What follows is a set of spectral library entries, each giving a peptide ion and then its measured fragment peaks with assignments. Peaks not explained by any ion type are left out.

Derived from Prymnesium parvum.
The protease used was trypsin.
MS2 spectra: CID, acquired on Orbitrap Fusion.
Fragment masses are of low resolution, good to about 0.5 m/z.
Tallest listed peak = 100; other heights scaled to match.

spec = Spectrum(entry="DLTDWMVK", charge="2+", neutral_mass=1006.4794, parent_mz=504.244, MZ=[147.1, 201.2, 246.2, 330.2, 377.2, 427.2, 495.2, 563.2, 631.2, 678.2, 779.4, 861.4], h=[2, 19, 3, 5, 3, 2, 100, 2, 2, 11, 35, 11], ion=["y1", "a2", "y2", "b3", "y3", "b4-H2O", "precursor-H2O++", "y4", "b5", "y5", "y6", "b7"])
Match confidence: 99%

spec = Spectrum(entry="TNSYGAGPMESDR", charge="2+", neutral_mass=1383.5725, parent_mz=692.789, MZ=[377.2, 448.2, 505.4, 506.4, 576.3, 594.2, 633.3, 683.8, 734.4, 791.4, 919.5, 1082.4, 1169.6], h=[15, 12, 9, 14, 23, 12, 15, 100, 34, 58, 41, 16, 20], ion=["y3", "b4-H2O", "b5-H2O", "y4 or b5-NH3", "b6-H2O", "b6", "b7-H2O", "precursor-H2O++", "y6", "y7", "y9", "y10", "y11"])
Match confidence: 99%

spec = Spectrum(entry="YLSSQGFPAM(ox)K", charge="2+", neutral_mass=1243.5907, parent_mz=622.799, MZ=[249.1, 277.1, 364.2, 462.2, 463.4, 579.3, 592.3, 609.4, 613.8, 666.3, 667.4, 765.4, 783.4, 881.5, 968.4, 969.4], h=[32, 20, 14, 100, 12, 24, 16, 11, 92, 38, 13, 15, 31, 13, 71, 27], ion=["a2", "b2", "b3", "y4", "y4 isotope", "b5", "y5-NH3", "y5", "precursor-H2O++", "y6", "y6 isotope", "b7-H2O", "b7", "y8", "y9", "y9 isotope"])
Match confidence: 99%

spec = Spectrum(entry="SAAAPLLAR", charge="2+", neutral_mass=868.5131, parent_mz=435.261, MZ=[131.1, 159.1, 175.1, 230.2, 246.1, 273.2, 283.2, 285.2, 301.2, 356.2, 426.2, 569.4, 640.4, 711.5], h=[6, 19, 25, 23, 5, 10, 4, 6, 62, 7, 33, 100, 18, 44], ion=["a2", "b2", "y1", "b3", "y2", "a4", "b4-H2O", "y5++", "b4", "y7++", "precursor-H2O++", "y5", "y6", "y7"])
Match confidence: 99%